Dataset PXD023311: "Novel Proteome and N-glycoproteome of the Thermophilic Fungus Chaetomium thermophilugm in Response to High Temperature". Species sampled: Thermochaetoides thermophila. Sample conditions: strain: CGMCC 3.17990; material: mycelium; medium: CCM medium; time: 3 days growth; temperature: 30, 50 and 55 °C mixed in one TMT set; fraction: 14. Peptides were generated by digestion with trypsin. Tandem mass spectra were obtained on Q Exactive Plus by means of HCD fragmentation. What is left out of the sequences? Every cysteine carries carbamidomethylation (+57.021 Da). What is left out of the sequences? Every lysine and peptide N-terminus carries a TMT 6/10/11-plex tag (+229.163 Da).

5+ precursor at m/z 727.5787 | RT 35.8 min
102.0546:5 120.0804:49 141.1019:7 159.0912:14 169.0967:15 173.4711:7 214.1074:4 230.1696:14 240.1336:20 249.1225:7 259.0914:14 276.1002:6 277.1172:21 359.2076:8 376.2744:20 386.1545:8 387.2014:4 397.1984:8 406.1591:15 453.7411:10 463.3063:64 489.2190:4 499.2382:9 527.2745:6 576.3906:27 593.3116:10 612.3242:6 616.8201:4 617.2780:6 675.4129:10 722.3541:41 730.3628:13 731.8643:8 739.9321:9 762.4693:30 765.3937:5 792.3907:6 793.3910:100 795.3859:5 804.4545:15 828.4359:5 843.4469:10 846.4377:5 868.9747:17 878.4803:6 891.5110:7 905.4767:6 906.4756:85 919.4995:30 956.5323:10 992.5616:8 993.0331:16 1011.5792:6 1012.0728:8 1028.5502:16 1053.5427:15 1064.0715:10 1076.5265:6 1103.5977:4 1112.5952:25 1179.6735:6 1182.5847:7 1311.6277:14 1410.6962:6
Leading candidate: ESFEALFEEVPAAFTEEEKTEWLSK
Probability: 99%
Chemical formula: C159[13C]12H256N31[15N]3O52 | Precursor error: -4.8 ppm | Matched intensity: 82% | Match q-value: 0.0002 | Species: Chaetomium thermophilum | Order not fixed by the main ion series: S2-F3
Ions assigned: 102.0546 (immonium E) | 120.0804 (immonium F) | 141.1019 (internal-PA-CO) | 159.0912 (immonium W) | 169.0967 (internal-PA) | 230.1696 (intact tag) | 240.1336 (internal-PAA) | 249.1225 (internal-FT) | 259.0914 (internal-EE) | 277.1172 (internal-FE) | 359.2076 (b1) | 376.2744 (y1) | 387.2014 (internal-WLS) | 406.1591 (internal-FEE) | 463.3063 (y2) | 576.3906 (y3) | 593.3116 (b3) | 675.4129 (y7++) | 722.3541 (b4) | 739.9321 (y8++) | 762.4693 (y4) | 765.3937 (a5) | 793.3910 (b5) | 804.4545 (y9++) | 868.9747 (y10++) | 878.4803 (a6) | 891.5110 (y5) | 906.4756 (b6) | 919.4995 (y11++) | 992.5616 (y6) | 993.0331 (y12++) | 1028.5502 (y13++) | 1053.5427 (b7) | 1064.0715 (y14++) | 1103.5977 (y15-H2O++) | 1112.5952 (y15++) | 1182.5847 (b8) | 1311.6277 (b9) | 1410.6962 (b10)